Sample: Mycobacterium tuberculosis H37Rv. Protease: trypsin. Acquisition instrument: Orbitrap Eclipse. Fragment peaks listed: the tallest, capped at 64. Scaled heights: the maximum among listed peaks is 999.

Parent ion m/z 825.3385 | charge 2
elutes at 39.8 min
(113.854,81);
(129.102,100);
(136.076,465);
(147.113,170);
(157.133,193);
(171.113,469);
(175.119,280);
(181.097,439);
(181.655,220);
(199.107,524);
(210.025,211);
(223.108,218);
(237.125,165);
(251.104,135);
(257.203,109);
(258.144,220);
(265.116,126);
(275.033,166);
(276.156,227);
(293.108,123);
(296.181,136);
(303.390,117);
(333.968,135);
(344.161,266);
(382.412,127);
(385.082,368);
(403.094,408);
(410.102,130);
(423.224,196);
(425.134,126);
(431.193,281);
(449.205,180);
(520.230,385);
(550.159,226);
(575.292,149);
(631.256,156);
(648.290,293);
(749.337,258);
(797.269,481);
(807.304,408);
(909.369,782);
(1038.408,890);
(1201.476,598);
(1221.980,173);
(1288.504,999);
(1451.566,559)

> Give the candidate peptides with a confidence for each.
PTYSYEC(cam)TQC(cam)ANR
Reliability: 99%
Runners-up: none

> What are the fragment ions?
136.076 = imm. Y, 171.113 = a2, 175.119 = y1, 181.097 = b2-H2O, 199.107 = b2, 223.108 = internal YS-CO, 251.104 = internal YS, 344.161 = b3-H2O, 431.193 = b4-H2O, 449.205 = b4, 520.230 = y4, 631.256 = y5-NH3, 648.290 = y5, 749.337 = y6, 909.369 = y7, 1038.408 = y8, 1201.476 = y9, 1288.504 = y10, 1451.566 = y11

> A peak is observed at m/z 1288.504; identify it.
Ion: y10. m/z: 1288.504. Corresponds to the last 10 residues (SYECTQCANR), charge 1+.

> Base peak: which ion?
Peak m/z 1288.504 -> y10: the last 10 residues (SYECTQCANR), charge 1+.

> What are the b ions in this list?
b2 and b4.